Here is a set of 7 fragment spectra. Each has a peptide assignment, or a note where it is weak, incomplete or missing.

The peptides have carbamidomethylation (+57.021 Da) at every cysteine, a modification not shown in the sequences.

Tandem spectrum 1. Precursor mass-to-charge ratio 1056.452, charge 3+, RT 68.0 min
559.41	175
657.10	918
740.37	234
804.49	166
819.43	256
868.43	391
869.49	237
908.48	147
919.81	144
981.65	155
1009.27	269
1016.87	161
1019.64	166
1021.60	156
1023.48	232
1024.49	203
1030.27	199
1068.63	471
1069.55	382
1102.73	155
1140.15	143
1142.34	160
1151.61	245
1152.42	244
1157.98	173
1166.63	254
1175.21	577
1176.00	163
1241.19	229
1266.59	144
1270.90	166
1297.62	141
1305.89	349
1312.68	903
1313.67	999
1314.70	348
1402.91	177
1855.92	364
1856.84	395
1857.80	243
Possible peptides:
  (+27.99)-CKLEEMGFQDSDGDSQPFSLQETYEAK, 30%
  CK(+27.99)LEEMGFQDSDGDSQPFSLQETYEAK, 5%
Assigned peaks, taking the likeliest candidate:
  657.10 y11++
  1312.68 y11
  1175.21 y21++
  1068.63 y9
  1856.84 b16 M+1
  868.43 y7
  1069.55 y9 M+1
  1855.92 b16
  1009.27 y18++
  819.43 b6
  1151.61 b9
  869.49 y7 M+1
  740.37 y6
  1023.48 b8
  559.41 b4
  981.65 y8
  1266.59 b10

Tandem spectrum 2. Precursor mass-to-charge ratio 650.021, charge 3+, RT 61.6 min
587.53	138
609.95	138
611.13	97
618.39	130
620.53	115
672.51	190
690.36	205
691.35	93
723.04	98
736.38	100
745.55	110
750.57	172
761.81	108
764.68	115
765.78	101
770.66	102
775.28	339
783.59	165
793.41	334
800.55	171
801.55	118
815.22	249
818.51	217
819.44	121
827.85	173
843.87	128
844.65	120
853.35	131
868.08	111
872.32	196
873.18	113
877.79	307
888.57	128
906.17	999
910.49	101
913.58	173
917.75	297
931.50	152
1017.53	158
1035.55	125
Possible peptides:
  HGVQE(-18.01)LEIELQSQLSKK, 15%
  HGVQELE(-18.01)IELQSQLSKK, 15%
Assigned peaks, taking the likeliest candidate:
  906.17 y16++
  775.28 b7
  877.79 y15++
  818.51 y7
  690.36 y6
  827.85 y14++
  1017.53 b9
  931.50 y8
  587.53 y10++
  819.44 y7 M+1
  691.35 y6 M+1

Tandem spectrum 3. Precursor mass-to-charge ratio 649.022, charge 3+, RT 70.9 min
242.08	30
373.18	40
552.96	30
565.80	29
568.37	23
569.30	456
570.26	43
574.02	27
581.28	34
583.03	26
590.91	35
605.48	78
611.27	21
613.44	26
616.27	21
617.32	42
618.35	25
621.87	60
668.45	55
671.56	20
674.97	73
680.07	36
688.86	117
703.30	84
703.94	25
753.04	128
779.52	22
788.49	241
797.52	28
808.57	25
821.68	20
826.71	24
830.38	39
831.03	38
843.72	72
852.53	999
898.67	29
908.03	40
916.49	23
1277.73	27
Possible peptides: no confident match

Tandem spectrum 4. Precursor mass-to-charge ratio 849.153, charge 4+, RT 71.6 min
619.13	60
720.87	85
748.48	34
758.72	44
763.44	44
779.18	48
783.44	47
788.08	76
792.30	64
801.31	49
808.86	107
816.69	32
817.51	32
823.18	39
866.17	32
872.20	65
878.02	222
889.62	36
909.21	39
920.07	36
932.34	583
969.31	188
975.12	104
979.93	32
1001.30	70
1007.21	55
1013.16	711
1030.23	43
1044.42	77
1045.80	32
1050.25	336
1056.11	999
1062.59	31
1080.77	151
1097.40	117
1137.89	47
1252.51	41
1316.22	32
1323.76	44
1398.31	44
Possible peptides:
  DIENQYETQITQIEHEVSSSGQEVQSSAKE, 90%
Assigned peaks:
  1056.11 y28+++
  1013.16 y27+++
  932.34 y25+++
  878.02 y24+++
  1080.77 y20++
  975.12 y26+++
  720.87 y20+++
  1044.42 y10-H2O
  763.44 b6
  1030.23 y19++
  748.48 y7
  1316.22 y24++
  1062.59 y10

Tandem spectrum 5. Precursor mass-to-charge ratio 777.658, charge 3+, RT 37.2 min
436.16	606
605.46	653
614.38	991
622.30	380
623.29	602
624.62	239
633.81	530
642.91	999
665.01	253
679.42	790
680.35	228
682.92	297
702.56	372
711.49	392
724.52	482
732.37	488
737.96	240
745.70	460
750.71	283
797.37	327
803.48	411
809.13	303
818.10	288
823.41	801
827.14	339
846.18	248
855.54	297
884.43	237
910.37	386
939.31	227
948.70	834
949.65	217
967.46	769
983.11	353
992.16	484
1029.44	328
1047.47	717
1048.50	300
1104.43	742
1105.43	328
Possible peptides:
  HGS(-18.01)GSGQSSSYSPYGSGSGWSSSR, 10%
  HGSGS(-18.01)GQSSSYSPYGSGSGWSSSR, 10%
  HGSGSGQS(-18.01)SSYSPYGSGSGWSSSR, 5%
  HGSGSGQSS(-18.01)SYSPYGSGSGWSSSR, 5%
Assigned peaks, taking the likeliest candidate:
  614.38 y12++
  948.70 b20++
  823.41 y8
  679.42 y6
  967.46 y10
  1104.43 b12
  436.16 y4
  992.16 b21++
  711.49 b15++
  910.37 y9
  622.30 y5
  827.14 b18++
  1105.43 b12 M+1
  682.92 b14++
  855.54 b19++
  818.10 b18-H2O++ or y16-NH3++
  939.31 b20-H2O++

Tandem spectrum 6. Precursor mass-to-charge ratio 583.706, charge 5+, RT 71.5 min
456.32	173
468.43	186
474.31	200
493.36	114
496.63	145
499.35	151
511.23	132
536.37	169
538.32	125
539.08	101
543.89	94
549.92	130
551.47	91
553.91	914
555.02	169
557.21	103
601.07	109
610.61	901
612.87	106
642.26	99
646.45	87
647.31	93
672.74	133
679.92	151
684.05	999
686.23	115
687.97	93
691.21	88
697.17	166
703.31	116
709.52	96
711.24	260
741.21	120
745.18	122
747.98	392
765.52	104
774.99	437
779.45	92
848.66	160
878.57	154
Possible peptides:
  LGEHNIN(+0.98)VLEGNEQFIDAANIIKHPK, 55%
  LGEHN(+0.98)INVLEGNEQFIDAANIIKHPK, 30%
Assigned peaks, taking the likeliest candidate:
  684.05 y12++
  553.91 y10++
  610.61 y11++
  774.99 b14++
  747.98 y13++
  848.66 b15++
  878.57 b8
  647.31 b6-NH3
  779.45 b7
  646.45 b12++ or b6-H2O

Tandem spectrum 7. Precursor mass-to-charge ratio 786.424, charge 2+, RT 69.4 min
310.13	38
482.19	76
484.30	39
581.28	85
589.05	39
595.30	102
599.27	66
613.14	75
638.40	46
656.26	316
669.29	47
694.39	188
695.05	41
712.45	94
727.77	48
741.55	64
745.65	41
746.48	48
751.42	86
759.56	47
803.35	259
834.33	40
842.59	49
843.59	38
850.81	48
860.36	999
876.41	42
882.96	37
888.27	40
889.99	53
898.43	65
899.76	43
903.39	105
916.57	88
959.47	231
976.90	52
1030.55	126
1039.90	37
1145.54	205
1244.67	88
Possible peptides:
  LTIVDAVGFGD(-18.01)QINK, 75%
Assigned peaks:
  860.36 y8
  656.26 y6
  803.35 y7
  959.47 y9
  1145.54 y11
  694.39 b7-H2O
  1030.55 y10
  595.30 b6-H2O
  712.45 b7
  1244.67 y12
  916.57 b9
  751.42 b8-H2O
  581.28 y5-H2O
  599.27 y5
  898.43 b9-H2O
  638.40 y6-H2O
  484.30 y4-H2O
  310.13 b3-H2O

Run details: The study covers Mus musculus and Rattus norvegicus. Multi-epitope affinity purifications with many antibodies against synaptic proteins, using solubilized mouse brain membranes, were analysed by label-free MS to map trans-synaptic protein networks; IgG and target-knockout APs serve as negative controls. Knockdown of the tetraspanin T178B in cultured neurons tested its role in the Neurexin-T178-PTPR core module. Digestion enzyme: trypsin. Fragmented by CID. Expect fragment mass errors of up to 0.5 m/z.